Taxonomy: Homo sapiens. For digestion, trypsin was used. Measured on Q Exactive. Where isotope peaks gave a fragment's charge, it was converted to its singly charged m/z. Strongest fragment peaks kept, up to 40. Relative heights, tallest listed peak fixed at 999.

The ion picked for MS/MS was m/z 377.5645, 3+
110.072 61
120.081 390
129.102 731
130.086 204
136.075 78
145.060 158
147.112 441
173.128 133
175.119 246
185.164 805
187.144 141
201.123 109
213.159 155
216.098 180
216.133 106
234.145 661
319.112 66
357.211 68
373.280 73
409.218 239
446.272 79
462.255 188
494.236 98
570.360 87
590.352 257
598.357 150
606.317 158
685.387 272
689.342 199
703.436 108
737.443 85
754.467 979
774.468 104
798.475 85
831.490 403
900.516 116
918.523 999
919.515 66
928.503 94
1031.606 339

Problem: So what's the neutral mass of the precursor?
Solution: The neutral mass is 1129.672 Da, from (m/z − 1.00728) × 3.

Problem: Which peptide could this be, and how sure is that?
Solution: VLSGALKLDSK [high]

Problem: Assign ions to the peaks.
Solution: 147.112 y1+, 234.145 y2+, 462.255 y4+, 590.352 y5+, 703.436 y6+, 774.468 y7+, 831.490 y8+, 918.523 y9+, 1031.606 y10+, 213.159 b2+, 357.211 b4+, 129.102 y1-H2O+, 130.086 y1-NH3+, 216.133 y2-H2O+, 900.516 y9-H2O+, 185.164 a2+, 145.060 SG internal, 173.128 LS-CO internal, 201.123 LS internal, 216.098 SGA internal

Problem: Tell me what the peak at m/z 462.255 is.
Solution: Peak at m/z 462.255, assigned y4+: the last 4 residues (LDSK), charge 1+.